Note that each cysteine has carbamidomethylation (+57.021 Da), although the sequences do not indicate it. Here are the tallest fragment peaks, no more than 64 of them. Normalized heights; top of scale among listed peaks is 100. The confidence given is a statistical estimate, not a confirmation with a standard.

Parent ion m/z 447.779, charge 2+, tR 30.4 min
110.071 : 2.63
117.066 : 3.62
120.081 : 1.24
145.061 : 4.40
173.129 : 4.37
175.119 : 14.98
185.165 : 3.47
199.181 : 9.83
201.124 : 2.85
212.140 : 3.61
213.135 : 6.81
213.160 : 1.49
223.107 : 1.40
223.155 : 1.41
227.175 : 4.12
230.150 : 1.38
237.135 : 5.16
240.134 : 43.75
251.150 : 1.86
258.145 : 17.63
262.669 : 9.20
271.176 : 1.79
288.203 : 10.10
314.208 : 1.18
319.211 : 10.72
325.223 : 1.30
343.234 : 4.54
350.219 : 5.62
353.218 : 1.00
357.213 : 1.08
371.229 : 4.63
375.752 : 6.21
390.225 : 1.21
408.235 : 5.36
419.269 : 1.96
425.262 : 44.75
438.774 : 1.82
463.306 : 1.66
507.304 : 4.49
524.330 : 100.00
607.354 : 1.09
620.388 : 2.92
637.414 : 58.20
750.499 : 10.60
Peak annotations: 175.119 -> y1 | 288.203 -> y2 | 425.262 -> y3 | 524.330 -> y4 | 262.669 -> y4^2 | 637.414 -> y5 | 319.211 -> y5^2 | 750.499 -> y6 | 375.752 -> y6^2 | 419.269 -> y7^2 | 145.061 -> b2 | 258.145 -> b3 | 371.229 -> b4 | 607.354 -> b6 | 271.176 -> y2-NH3 | 408.235 -> y3-NH3 | 507.304 -> y4-NH3 | 620.388 -> y5-NH3 | 240.134 -> b3-H2O | 353.218 -> b4-H2O | 117.066 -> a2 | 230.150 -> a3 | 343.234 -> a4 | 438.774 -> precursor-H2O^2 | 173.129 -> SL-CO internal | 185.165 -> IV-CO internal | 199.181 -> LI-CO internal | 201.124 -> SL internal | 213.160 -> IV internal | 223.155 -> HI-CO internal | 227.175 -> LI internal | 237.135 -> VH internal | 251.150 -> HI internal | 314.208 -> SLI internal | 350.219 -> IVH internal | 463.306 -> LIVH internal | 110.071 -> imm. H
Top hit: GSLIVHIR 0.99
Modifications: none | Chemical formula: C40H71N13O10 | Calculated mass: 893.5447 Da | Explained intensity: 96% | Cleavages seen: 7 of 7 | Neutral mass: 893.543 Da

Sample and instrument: The method of fragmentation was HCD. Source: synthetic peptides.